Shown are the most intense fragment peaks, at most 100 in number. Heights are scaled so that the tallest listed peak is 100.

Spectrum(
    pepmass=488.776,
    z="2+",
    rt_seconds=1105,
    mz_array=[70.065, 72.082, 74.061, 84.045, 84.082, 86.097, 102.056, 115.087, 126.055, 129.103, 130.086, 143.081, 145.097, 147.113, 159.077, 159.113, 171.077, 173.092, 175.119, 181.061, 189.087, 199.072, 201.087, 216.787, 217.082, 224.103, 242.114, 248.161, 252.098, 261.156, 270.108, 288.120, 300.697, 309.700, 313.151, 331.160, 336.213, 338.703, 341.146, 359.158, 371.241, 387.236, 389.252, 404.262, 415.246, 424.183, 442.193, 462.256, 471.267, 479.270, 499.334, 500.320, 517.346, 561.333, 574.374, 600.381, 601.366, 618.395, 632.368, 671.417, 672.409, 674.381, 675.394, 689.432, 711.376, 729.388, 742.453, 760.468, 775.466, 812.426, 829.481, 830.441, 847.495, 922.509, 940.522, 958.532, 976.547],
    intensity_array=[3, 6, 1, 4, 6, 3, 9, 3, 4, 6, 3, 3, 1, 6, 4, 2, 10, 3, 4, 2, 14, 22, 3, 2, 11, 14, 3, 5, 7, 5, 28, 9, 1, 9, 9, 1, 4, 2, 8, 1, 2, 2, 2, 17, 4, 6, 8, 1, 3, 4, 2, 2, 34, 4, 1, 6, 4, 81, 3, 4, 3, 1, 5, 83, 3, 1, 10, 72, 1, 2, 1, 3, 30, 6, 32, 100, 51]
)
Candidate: ESAATIRTK
Est. probability: 99%
Elemental formula: C40H73N13O15
Protein: E3 ubiquitin-protein ligase HERC2 (HERC2, O95714)
Taxon: Homo sapiens
Observed mass: 975.537 Da
Ions assigned:
imm T: 74.061
imm E-H2O: 84.045
imm K-NH3: 84.082
imm L/I: 86.097
a1+: 102.056
internal AA-CO: 115.087
y1-H2O+: 129.103
y1-NH3+: 130.086
internal AA: 143.081
internal AT-CO: 145.097
y1+: 147.113
internal SA: 159.077
internal AT: 173.092
a2+: 189.087
b2-H2O+: 199.072
b2+: 217.082
y2+: 248.161
b3-H2O+: 270.108
b3+: 288.120
y5-H2O++: 300.697
y5++: 309.700
a4+: 331.160
y6-H2O++: 336.213
b4-H2O+: 341.146
b4+: 359.158
internal TIR: 371.241
y3-NH3+: 387.236
y3+: 404.262
y8-H2O++: 415.246
b5-H2O+: 442.193
y4-H2O+: 499.334
y4-NH3+: 500.320
y4+: 517.346
y5-H2O+: 600.381
y5-NH3+: 601.366
y5+: 618.395
y6-H2O+: 671.417
y6-NH3+: 672.409
y6+: 689.432
b7-H2O+: 711.376
b7+: 729.388
y7-H2O+: 742.453
y7+: 760.468
b8-H2O+: 812.426
b8+: 830.441
y8+: 847.495
precursor+: 976.547

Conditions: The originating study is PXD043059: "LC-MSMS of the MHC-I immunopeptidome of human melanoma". The analysed material came from Homo sapiens. Recorded for this sample: extract: MHC class I immunoprecipitated peptides. The peptides went into the measurement without being digested by a protease. MS/MS acquired on orbitrap.